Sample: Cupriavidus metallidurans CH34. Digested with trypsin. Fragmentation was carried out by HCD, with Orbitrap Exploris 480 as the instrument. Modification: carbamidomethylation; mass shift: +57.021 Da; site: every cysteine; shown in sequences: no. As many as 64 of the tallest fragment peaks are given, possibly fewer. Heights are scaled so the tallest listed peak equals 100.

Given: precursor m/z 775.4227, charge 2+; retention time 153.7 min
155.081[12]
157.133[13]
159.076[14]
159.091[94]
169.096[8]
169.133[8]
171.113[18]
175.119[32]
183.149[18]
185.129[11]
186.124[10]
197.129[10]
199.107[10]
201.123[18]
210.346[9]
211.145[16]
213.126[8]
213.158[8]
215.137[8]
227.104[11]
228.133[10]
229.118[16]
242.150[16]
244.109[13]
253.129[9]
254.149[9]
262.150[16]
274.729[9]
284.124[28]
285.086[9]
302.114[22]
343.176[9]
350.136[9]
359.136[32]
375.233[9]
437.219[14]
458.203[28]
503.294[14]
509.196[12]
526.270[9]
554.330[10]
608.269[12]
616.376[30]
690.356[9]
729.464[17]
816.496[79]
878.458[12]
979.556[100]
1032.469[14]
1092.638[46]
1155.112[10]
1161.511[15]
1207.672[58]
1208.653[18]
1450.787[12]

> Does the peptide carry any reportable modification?
No modifications to list.

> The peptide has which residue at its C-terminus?
Arginine, R.

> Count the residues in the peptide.
13 residues in total.

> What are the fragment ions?
159.091 is W immonium, 175.119 is y1, 201.123 is internal SL, 229.118 is internal DL, 242.150 is internal LQ, 244.109 is internal GW, 262.150 is y2, 302.114 is internal WD, 343.176 is b3, 359.136 is internal GWD, 375.233 is y3, 458.203 is b4, 503.294 is y4, 616.376 is y5, 729.464 is y6, 816.496 is y7, 979.556 is y8, 1092.638 is y9, 1207.672 is y10, 1450.787 is y12

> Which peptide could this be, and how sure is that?
VGWDLYSLLQISR 99%

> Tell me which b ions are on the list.
b3 and b4.

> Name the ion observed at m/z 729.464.
m/z: 729.464 | Ion: y6 | Description: the last 6 residues (LLQISR), charge 1+